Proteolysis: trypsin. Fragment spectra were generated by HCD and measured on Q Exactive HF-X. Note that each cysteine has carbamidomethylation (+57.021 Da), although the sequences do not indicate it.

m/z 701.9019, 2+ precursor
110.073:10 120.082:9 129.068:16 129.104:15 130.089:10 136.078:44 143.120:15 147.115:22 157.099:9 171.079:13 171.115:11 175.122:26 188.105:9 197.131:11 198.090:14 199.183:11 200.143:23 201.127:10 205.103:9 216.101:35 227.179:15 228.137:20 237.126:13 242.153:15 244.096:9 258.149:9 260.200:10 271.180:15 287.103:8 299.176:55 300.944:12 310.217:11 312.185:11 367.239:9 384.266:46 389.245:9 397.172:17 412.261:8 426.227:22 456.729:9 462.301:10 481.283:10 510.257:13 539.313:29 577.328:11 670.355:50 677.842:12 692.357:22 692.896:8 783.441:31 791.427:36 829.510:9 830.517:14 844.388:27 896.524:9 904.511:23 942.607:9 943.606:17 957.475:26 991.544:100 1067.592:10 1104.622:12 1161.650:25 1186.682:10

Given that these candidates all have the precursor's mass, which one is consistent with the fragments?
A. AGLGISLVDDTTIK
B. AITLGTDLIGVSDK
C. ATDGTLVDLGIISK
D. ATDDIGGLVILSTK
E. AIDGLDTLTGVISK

Choice A, AGLGISLVDDTTIK.

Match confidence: 99%
Explained peaks: y_9 991.54 | b_4 299.18 | a_5 384.27 | y_7 791.43 | y_11 1161.65 | y_8 904.51 | y_6 692.36 | y_1 147.12 | GLG internal 228.14 | b_2 129.07 | a_4 271.18 | b_3 242.15 | y_1-H2O 129.10 | y_10 1104.62 | y_5 577.33 | b_6-H2O 481.28 | y_4 462.30 | y_2 260.20 | y_1-NH3 130.09 | GIS internal 258.15 | b_5 412.26 | precursor-H2O(2+) 692.90